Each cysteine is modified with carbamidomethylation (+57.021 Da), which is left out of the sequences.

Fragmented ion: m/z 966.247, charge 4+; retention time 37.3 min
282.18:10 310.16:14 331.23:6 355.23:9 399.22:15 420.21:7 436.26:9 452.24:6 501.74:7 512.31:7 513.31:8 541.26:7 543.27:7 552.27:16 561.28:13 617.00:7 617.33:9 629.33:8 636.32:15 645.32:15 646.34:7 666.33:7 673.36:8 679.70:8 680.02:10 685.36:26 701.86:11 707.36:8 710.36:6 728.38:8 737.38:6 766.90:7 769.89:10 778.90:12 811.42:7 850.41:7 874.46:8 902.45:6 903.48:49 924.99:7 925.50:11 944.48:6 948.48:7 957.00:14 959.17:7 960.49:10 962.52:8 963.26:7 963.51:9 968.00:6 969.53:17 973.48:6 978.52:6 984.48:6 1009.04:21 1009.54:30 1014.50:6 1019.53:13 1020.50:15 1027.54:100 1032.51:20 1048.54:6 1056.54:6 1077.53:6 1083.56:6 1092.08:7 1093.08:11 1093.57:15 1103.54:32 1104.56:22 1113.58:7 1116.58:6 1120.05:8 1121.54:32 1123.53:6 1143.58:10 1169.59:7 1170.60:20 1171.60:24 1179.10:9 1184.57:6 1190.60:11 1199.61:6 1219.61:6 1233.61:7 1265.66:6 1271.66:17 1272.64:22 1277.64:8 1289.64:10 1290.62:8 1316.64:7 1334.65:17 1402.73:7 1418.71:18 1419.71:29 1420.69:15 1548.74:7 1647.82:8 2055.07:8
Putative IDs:
- GTVSGQVLSTDLRPLTEVTVEMTIGSSAEPVSTVSDAK	high, 90%
Molecular formula: C163H277N43O62S
Calculated monoisotopic mass: 3860.9565 Da
Matched intensity: 28%
Protein match: Carboxypeptidase regulatory-like domain-containing protein (HNV28_22700, A0A7Y4IKZ4)
Protein positions: 50-87
Measured neutral mass: 3860.959 Da
Order not shown by the fragments: G1-V7, L8-L15, T16-V20, M22-I24, P30-V31, S32-V34, S35-K38
Identified fragments:
* 420.21 = y4
* 707.36 = y7
* 903.48 = y9
* 452.24 = y9(2+)
* 1032.51 = y10
* 1103.54 = y11
* 1190.60 = y12
* 1277.64 = y13
* 1334.65 = y14
* 1169.59 = y23(2+)
* 629.33 = b7
* 1027.54 = b20(2+)
* 1092.08 = b21(2+)
* 1014.50 = y10-H2O
* 543.27 = y11-H2O(2+)
* 1316.64 = y14-H2O
* 811.42 = b9-H2O
* 969.53 = b19-NH3(2+)
* 1083.56 = b21-NH3(2+)
* 1199.61 = b23-NH3(2+)

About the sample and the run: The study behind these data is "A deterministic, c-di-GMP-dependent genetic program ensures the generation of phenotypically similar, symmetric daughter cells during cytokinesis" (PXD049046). Sample source (organism): Myxococcus xanthus. The proteins underwent trypsin digestion. Fragment spectra were generated by HCD and measured on Orbitrap Exploris 480.